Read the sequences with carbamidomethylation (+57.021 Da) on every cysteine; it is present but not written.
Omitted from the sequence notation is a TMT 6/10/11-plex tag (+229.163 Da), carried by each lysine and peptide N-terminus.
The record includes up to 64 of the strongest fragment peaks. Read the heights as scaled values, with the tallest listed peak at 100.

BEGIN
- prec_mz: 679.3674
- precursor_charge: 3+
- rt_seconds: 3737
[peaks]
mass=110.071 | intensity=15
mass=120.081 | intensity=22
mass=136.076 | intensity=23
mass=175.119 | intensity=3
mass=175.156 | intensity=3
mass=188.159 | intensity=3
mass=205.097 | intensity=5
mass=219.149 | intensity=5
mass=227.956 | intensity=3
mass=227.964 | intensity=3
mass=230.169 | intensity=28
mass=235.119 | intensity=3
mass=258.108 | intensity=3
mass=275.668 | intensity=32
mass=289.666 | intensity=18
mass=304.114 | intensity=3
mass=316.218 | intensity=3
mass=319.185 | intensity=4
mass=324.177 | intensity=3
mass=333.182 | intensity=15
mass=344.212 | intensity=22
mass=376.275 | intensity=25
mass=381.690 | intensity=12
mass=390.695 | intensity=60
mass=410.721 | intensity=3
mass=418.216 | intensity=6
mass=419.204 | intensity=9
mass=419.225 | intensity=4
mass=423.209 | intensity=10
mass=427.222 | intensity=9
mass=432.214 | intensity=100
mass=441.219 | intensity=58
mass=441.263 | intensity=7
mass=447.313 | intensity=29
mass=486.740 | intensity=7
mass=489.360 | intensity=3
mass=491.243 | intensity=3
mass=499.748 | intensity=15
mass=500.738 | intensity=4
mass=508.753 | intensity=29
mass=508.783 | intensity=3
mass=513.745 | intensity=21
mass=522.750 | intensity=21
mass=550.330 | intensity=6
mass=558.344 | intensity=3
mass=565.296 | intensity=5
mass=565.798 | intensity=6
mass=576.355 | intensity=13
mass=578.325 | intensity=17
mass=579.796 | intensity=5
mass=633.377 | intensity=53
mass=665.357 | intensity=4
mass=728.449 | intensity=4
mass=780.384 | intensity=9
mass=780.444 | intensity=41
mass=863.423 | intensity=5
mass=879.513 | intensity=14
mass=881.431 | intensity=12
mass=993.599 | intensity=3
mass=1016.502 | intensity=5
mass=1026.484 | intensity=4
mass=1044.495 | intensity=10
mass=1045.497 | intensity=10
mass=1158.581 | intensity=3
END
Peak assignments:
imm. H	110.071
imm. F	120.081
imm. Y	136.076
FG internal	205.097
intact tag	230.169
PH internal	235.119
GEA internal	258.108
b3++	289.666
SDT internal	304.114
a1	316.218
b4-H2O++	324.177
b4++	333.182
b1	344.212
y1	376.275
b5-H2O++	381.690
b5++	390.695
b6-H2O++	432.214
b6++	441.219
b2	441.263
y2	447.313
b7-H2O++	513.745
b7++	522.750
a3	550.330
y3-H2O	558.344
y3	576.355
b3	578.325
y4	633.377
b4	665.357
b5	780.384
y5	780.444
b6-H2O	863.423
y6	879.513
b6	881.431
a7	1016.502
b7-H2O	1026.484
b7	1044.495
b7 M+1	1045.497
Match: NPHSDTYIVFGEAK (prob. 99%)
PTMs: only the fixed ones; Monoisotopic mass: 2035.0780 Da; Matched intensity: 79%; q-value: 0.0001; Species: Drosophila melanogaster; Observed mass: 2035.080 Da

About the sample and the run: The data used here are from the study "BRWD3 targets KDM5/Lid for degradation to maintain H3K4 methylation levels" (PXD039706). The origin of the sample is Drosophila melanogaster. Recorded for this sample: material: embryos; time: 18-24 h after egg laying; extract: anti-HA immunoprecipitation; mixed conditions: BRWD3-HA IP and Oregon-R control IP, 3 replicates each. Proteins were cut into peptides with trypsin. The fragmentation method was HCD, and the measurements were made on Orbitrap Fusion.